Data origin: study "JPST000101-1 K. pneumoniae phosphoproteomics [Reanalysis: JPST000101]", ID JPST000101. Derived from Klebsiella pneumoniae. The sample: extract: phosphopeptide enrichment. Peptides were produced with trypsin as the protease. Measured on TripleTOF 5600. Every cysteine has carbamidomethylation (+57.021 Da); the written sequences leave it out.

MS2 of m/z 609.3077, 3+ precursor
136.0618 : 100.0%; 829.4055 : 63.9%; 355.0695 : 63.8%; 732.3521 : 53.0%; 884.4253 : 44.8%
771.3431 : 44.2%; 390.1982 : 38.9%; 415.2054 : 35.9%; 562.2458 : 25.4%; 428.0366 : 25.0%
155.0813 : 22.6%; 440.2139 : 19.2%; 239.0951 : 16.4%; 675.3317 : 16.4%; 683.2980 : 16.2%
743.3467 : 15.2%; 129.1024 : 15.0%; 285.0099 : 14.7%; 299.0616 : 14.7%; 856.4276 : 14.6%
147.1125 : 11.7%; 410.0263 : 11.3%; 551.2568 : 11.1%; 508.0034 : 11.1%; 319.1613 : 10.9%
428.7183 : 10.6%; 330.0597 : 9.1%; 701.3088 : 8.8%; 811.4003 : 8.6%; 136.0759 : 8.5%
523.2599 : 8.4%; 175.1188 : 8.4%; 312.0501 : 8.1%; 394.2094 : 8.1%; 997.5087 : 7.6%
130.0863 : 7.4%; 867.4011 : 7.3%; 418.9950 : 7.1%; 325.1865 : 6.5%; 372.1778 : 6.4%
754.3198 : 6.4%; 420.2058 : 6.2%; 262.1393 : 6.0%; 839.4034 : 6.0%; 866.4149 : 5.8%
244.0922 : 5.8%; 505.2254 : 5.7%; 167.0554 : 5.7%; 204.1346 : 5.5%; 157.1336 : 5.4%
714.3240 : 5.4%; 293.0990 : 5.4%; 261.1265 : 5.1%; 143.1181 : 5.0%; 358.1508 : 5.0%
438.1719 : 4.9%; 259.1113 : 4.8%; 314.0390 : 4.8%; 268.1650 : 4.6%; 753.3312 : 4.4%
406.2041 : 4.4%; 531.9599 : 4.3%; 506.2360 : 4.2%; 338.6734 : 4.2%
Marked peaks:
829.4055: y9
732.3521: y8
884.4253: b8
771.3431: b7
390.1982: y4
415.2054: y9 2+
562.2458: y6
155.0813: int. PG
440.2139: int. PGLGD
675.3317: y7
743.3467: a7
129.1024: y1-H2O
856.4276: a8
147.1125: y1
551.2568: b5
319.1613: y3
811.4003: y9-H2O
136.0759: imm Y
523.2599: a5
997.5087: b9
130.0863: y1-NH3
867.4011: b8-NH3
325.1865: int. PGLG
754.3198: b7-NH3
262.1393: y2
866.4149: b8-H2O
244.0922: int. NE
505.2254: y5
143.1181: a2
358.1508: int. HGY
438.1719: int. NEHG
268.1650: int. IPG
753.3312: b7-H2O
406.2041: y9-H2O 2+
Call: GLNEHGYIIPGLGDAGDK - 99%
Mass error: +0.4 ppm
Backbone bonds with an ion: 12 of 17
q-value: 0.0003
Source protein: Uracil phosphoribosyltransferase (upp, A6TCB0)
Protein positions: 186-203
Species: Klebsiella pneumoniae
Precursor neutral mass: 1824.901 Da
Residues whose order the peaks leave open: G1-H5, G6-Y7